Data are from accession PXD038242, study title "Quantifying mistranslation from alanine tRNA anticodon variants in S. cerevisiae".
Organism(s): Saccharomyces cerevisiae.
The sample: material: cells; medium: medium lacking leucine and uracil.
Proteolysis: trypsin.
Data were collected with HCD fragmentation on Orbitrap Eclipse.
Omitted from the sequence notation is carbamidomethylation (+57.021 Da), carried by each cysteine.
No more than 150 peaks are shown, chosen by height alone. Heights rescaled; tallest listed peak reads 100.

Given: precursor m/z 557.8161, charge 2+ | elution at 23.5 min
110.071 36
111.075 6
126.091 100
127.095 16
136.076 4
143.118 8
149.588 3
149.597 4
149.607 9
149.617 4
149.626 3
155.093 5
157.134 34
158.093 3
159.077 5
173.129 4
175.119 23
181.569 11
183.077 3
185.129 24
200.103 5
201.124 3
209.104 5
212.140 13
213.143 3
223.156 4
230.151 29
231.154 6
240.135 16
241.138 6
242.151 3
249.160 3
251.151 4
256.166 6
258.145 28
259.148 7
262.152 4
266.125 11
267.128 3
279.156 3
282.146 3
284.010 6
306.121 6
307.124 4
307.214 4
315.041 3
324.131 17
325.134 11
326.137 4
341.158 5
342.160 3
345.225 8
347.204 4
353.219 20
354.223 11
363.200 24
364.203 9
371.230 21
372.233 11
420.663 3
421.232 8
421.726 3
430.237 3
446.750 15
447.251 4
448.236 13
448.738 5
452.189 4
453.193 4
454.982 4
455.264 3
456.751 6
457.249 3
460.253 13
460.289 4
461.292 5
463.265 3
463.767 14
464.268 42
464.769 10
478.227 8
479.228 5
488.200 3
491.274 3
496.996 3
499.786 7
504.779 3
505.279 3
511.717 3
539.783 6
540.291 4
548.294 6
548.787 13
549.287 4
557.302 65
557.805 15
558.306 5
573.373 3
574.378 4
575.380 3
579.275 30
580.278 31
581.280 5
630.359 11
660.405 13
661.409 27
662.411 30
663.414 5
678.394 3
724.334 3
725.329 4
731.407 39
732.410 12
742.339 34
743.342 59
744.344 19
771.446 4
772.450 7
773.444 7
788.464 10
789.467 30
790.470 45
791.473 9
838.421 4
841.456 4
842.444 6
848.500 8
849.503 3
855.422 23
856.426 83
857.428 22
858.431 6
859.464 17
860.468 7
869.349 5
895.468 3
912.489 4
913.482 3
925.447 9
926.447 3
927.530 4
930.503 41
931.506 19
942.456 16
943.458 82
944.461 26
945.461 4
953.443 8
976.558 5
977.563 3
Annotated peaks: [(175.12, "y1+"), (345.23, "y3+"), (460.25, "y4+"), (630.36, "y5+"), (731.41, "y6+"), (859.46, "y7+"), (430.24, "y7++"), (930.50, "y8+"), (185.13, "b2+"), (256.17, "b3+"), (158.09, "y1-NH3+"), (842.44, "y7-NH3+"), (421.73, "y7-NH3++"), (912.49, "y8-H2O+"), (456.75, "y8-H2O++"), (157.13, "a2+"), (126.09, "K(ac)-NH3 immonium"), (143.12, "K(ac) immonium"), (127.10, "K(ac)-NH3 immonium iso1"), (457.25, "y8-H2O++ iso1"), (732.41, "y6+ iso1"), (860.47, "y7+ iso1"), (931.51, "y8+ iso1")]
Matches:
- ALAQTK(ac)DAVR (confidence 99%)
Formula: C47H83N15O16 | Precursor error: +3.1 ppm | Matched intensity: 22% | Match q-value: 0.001 | From protein: T-complex protein 1 subunit zeta (CCT6, P39079) | Observed mass: 1113.618 Da | Order not fixed by the main ion series: A1-L2, A8-V9